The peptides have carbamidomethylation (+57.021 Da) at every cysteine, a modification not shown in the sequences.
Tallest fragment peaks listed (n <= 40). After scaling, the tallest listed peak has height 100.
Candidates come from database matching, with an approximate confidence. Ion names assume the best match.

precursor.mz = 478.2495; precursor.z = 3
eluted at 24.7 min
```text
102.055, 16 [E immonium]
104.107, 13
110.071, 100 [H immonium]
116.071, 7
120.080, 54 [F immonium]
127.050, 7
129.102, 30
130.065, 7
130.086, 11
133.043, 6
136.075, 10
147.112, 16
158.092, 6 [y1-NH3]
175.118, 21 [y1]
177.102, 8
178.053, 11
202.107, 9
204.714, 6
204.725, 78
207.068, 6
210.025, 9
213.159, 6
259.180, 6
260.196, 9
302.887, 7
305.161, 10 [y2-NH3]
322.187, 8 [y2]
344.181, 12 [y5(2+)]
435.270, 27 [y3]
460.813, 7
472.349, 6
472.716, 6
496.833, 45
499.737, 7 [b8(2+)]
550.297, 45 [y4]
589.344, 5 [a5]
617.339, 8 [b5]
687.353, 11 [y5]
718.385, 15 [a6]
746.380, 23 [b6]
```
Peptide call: (+26)-RIFSSEHDIFR - more likely than not, 70%
Precursor neutral mass: 1431.727 Da

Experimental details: This one is from Mus musculus. Recorded for this sample: genotype: wild type; treatment: IgG control pull-down. Protease: trypsin. Peptides were fragmented with HCD and the spectra were recorded on Q Exactive.